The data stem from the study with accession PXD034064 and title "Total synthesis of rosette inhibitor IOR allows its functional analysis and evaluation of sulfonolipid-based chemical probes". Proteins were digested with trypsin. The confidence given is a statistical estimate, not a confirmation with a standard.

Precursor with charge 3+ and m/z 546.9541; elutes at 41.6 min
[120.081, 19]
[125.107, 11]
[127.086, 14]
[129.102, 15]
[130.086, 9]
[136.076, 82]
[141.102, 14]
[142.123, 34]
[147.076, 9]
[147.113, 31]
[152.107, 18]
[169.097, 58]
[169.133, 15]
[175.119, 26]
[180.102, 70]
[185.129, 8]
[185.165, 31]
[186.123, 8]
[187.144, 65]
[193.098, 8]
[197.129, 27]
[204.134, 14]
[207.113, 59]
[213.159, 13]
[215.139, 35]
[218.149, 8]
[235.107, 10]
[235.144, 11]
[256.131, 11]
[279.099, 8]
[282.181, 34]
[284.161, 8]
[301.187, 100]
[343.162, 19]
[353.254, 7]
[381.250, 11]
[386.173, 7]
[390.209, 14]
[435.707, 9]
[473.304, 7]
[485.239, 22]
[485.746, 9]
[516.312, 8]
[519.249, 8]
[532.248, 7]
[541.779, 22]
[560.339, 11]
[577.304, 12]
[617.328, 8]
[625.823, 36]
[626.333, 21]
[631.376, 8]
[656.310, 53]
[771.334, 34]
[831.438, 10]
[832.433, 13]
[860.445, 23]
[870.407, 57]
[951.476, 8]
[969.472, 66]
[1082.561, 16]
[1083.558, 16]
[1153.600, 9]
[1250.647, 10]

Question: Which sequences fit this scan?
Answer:
#1 LTSSPAIVVDHESAGR 0.99

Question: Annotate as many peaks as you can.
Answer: y1 175.12; y4 390.21; y5 519.25; y6 656.31; y7 771.33; y7²⁺ 386.17; y8 870.41; y8²⁺ 435.71; y9 969.47; y9²⁺ 485.24; y10 1082.56; y10²⁺ 541.78; y11 1153.60; y11²⁺ 577.30; y12 1250.65; y12²⁺ 625.82; b2 215.14; y9-H2O 951.48; b2-H2O 197.13; b3-H2O 284.16; a2 187.14; int SPA 256.13; int PAI 282.18; int SSPA 343.16; int PAIV 381.25; y10 isotope 1083.56

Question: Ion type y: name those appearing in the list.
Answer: y1, y4, y5, y6, y7, y8, y9, y10, y11 and y12.

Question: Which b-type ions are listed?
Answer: b2.

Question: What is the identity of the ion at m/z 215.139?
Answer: m/z 215.139 represents b2, namely the first 2 residues (LT), charge 1+.

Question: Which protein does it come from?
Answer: Heat shock protein 90 (PTSG_09228, F2UN36, Salpingoeca rosetta), residues 577 to 592.